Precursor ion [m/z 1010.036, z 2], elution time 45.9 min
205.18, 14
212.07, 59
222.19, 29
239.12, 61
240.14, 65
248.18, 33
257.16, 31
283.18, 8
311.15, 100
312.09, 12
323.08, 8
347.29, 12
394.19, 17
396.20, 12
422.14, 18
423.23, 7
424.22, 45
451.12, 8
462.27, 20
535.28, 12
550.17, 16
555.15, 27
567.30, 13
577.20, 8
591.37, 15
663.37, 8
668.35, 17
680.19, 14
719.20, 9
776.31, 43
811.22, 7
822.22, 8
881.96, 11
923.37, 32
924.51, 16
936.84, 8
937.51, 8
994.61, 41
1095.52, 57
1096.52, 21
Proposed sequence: KQPNVIMLTAFGQEDVTK
Posterior probability: 99%
Modifications: none; Molecular formula: C89H147N23O28S; Bonds covered: 11 of 17; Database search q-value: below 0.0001; Protein match: Stage 0 sporulation protein A (spo0A, P06534); Residues: 78-95; Protein's organism: Bacillus subtilis
Assigned peaks:
205.18, 14 unknown
212.07, 59 unknown
222.19, 29 unknown
239.12, 61 b2-H2O
240.14, 65 b2-NH3
248.18, 33 y2
257.16, 31 b2
283.18, 8 unknown
311.15, 100 unknown
312.09, 12 unknown
323.08, 8 unknown
347.29, 12 y3
394.19, 17 unknown
396.20, 12 unknown
422.14, 18 unknown
423.23, 7 unknown
424.22, 45 unknown
451.12, 8 b4-NH3
462.27, 20 y4
535.28, 12 unknown
550.17, 16 b5-NH3
555.15, 27 unknown
567.30, 13 b5
577.20, 8 unknown
591.37, 15 y5
663.37, 8 b6-NH3
668.35, 17 unknown
680.19, 14 unknown
719.20, 9 y6
776.31, 43 y7
811.22, 7 unknown
822.22, 8 unknown
881.96, 11 y16^2+
923.37, 32 y8
924.51, 16 b8
936.84, 8 unknown
937.51, 8 unknown
994.61, 41 y9
1095.52, 57 y10
1096.52, 21 unknown

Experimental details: This sample is of Bacillus subtilis subsp. subtilis NCIB 3610 = ATCC 6051 = DSM 10 origin. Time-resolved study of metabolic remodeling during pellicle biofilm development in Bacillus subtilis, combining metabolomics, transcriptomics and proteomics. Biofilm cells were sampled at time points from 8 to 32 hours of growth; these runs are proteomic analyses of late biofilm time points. Conditions of this sample: strain: NCIB 3610; material: pellicle biofilm cells; time: 28 h. Enzyme: trypsin. Fragmentation type: HCD. Expect fragment mass errors of up to 0.5 m/z.